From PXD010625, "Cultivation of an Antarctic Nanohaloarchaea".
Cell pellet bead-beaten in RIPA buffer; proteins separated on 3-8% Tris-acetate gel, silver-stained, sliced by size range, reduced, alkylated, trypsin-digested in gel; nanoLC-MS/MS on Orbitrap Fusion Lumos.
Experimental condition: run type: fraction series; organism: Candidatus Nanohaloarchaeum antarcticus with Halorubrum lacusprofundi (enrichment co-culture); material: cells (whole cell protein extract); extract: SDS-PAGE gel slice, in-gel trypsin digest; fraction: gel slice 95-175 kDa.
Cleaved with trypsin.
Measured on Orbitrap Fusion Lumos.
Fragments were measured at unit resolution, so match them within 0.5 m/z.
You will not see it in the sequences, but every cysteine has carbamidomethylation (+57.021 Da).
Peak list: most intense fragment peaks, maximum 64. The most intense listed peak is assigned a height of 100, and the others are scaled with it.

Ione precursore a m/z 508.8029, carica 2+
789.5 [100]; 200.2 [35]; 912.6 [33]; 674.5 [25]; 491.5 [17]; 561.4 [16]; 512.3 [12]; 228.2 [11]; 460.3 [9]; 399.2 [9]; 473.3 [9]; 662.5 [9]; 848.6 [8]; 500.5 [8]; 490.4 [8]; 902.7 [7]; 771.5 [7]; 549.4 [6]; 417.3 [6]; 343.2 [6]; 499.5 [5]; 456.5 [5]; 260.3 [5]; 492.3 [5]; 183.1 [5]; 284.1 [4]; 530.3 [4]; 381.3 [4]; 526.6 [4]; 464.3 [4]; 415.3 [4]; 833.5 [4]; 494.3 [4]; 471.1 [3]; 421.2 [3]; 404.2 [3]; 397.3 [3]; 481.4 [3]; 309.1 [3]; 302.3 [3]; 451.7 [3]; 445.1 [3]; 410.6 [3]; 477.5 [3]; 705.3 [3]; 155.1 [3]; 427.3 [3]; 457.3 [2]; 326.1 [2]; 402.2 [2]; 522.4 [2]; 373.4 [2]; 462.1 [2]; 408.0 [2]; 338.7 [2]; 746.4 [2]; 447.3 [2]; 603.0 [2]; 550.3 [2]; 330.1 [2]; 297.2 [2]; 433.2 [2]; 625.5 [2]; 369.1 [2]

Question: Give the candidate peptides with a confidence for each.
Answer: NLDLTSILK, probability 0.99

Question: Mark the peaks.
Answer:
y2: 260.3
y3: 373.4
y4: 460.3
y5: 561.4
y6: 674.5
y7: 789.5
b2: 228.2
b3: 343.2
y7-H2O: 771.5
b3-NH3: 326.1
a2: 200.2

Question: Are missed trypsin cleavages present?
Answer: No missed cleavages.